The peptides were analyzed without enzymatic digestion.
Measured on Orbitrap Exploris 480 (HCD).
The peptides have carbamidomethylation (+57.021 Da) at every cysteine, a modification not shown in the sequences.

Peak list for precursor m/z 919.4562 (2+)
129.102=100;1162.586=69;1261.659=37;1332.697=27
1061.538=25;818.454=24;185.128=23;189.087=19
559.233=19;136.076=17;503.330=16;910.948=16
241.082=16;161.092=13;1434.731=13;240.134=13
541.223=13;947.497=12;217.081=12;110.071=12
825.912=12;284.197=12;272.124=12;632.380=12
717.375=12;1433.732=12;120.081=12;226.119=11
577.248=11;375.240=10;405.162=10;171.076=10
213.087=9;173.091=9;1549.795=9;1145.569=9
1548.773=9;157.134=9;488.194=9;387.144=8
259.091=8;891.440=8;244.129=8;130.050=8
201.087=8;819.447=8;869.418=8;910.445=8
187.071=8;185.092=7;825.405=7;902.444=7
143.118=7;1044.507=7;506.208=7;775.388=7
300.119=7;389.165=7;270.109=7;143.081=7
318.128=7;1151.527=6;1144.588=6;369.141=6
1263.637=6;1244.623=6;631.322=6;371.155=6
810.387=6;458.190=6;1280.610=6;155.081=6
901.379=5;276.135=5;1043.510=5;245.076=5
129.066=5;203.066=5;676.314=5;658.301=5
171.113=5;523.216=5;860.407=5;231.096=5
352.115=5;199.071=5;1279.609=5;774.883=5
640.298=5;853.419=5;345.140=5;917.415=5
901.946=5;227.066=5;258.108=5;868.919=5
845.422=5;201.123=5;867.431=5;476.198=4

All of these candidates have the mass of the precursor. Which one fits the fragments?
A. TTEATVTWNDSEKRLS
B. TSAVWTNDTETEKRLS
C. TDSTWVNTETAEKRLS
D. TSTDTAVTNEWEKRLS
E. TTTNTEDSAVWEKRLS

TSTDTAVTNEWEKRLS, labeled D. Count of matched b and y ions: 5 for A, 7 for B, 9 for C, 22 for D and 6 for E.

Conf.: near certain
What each peak is: 143.118 -> int(AV-CO); 155.081 -> int(TA-H2O); 161.092 -> a2+; 171.076 -> b2-H2O+; 171.113 -> int(AV); 173.091 -> int(TA); 189.087 -> b2+; 199.071 -> int(TD-H2O); 201.123 -> y2-H2O+; 217.081 -> int(TD); 272.124 -> b3-H2O+; 300.119 -> int(TDT-H2O); 318.128 -> int(TDT); 345.140 -> int(TNE); 375.240 -> y3+; 389.165 -> int(TDTA); 405.162 -> b4+; 488.194 -> b5-H2O+; 503.330 -> y4+; 506.208 -> b5+; 559.233 -> b6-H2O+; 577.248 -> b6+; 631.322 -> y10++; 632.380 -> y5+; 658.301 -> b7-H2O+; 676.314 -> b7+; 717.375 -> y12++; 774.883 -> y13++; 775.388 -> y13++ M+1; 810.387 -> b14++; 818.454 -> y6+; 825.405 -> y14++; 825.912 -> y14++ M+1; 860.407 -> y15-NH3++; 868.919 -> y15++; 869.418 -> y15++ M+1; 910.445 -> parent-H2O++; 910.948 -> parent-NH3++; 947.497 -> y7+; 1043.510 -> y8-H2O+; 1044.507 -> y8-NH3+; 1061.538 -> y8+; 1144.588 -> y9-H2O+; 1145.569 -> y9-NH3+; 1162.586 -> y9+; 1244.623 -> y10-NH3+; 1261.659 -> y10+; 1332.697 -> y11+; 1433.732 -> y12+; 1434.731 -> y12+ M+1; 1548.773 -> y13+